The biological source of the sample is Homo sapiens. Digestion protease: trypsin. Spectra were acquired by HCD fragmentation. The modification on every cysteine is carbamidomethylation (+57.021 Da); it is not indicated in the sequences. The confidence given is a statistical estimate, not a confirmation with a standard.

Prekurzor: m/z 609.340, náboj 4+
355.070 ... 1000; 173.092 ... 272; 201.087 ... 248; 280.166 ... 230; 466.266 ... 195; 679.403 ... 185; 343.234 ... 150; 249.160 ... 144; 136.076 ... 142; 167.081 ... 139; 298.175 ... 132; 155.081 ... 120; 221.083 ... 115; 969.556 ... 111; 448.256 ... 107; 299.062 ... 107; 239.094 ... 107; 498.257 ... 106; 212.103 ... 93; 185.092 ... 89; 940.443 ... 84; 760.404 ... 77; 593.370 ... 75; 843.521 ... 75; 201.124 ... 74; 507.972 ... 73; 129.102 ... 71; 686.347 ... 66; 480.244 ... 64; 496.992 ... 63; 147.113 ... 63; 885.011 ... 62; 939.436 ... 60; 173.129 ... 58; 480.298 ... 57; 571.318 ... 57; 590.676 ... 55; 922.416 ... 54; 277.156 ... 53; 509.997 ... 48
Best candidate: AEPSLPAPNTVTAVTAAHILHPVK - probable
Modified residues: none
Monoisotopic mass: 2433.3380 Da
Share of listed intensity explained: 39%
Species: Homo sapiens
Measured neutral mass: 2433.331 Da
Residues the ladder does not order: A1-E2, P3-L5, P6-A7, P8-V11, T12-A17, H18-I19, P22-V23
Ions assigned: {"129.102": "y(1)-H2O", "147.113": "y(1)", "173.092": "a(2)", "201.087": "b(2)", "280.166": "internal PSL-H2O", "298.175": "internal PSL", "343.234": "y(3)", "466.266": "internal PSLPA", "480.244": "b(5)-H2O", "480.298": "y(4)", "498.257": "b(5)", "593.370": "y(5)", "679.403": "y(13)^2", "843.521": "y(7)", "885.011": "y(17)^2"}